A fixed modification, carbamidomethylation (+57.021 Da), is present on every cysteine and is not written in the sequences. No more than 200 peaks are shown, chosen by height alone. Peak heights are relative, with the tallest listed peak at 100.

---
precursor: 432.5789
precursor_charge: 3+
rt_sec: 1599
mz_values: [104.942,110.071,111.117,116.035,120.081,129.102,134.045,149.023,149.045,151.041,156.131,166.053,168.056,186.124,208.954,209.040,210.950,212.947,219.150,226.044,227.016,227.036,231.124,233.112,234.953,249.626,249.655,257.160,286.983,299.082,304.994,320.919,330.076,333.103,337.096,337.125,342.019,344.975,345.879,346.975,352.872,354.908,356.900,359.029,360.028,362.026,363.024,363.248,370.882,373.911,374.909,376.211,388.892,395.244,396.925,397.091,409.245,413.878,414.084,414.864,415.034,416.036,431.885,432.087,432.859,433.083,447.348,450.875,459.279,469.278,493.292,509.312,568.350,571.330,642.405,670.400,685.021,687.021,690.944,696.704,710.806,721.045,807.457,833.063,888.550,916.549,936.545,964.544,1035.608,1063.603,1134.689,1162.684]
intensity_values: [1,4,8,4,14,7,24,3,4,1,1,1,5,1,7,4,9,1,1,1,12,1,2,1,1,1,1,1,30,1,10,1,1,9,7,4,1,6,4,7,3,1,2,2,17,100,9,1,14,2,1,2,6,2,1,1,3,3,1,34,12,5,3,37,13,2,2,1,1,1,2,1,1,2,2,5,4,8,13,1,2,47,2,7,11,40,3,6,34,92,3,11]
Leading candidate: AGKHVPRAVFVD
Estimated confidence: 90%
Chemical formula: C59H94N18O15
Share of listed intensity explained: 28%
Bonds covered: 6 of 11
Residues the ladder does not order: A1-K3, H4-V5, P6-A8
Ion assignments: immonium H 110.071; y1-H2O 116.035; b3-H2O²⁺ 120.081; y1 134.045; y2 233.112; b3 257.160; b4-H2O 376.211; b8²⁺ 409.245; b5 493.292; int PRAVFV 670.400; a9 888.550; b9 916.549; b10 1063.603; a11 1134.689; b11 1162.684

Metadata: Source species: Homo sapiens. Sample conditions: material: blood plasma; extract: acetonitrile precipitation and HLB solid-phase extraction (peptides). Proteolytic digestion was not part of the sample preparation. What were the spectra measured on? Q Exactive.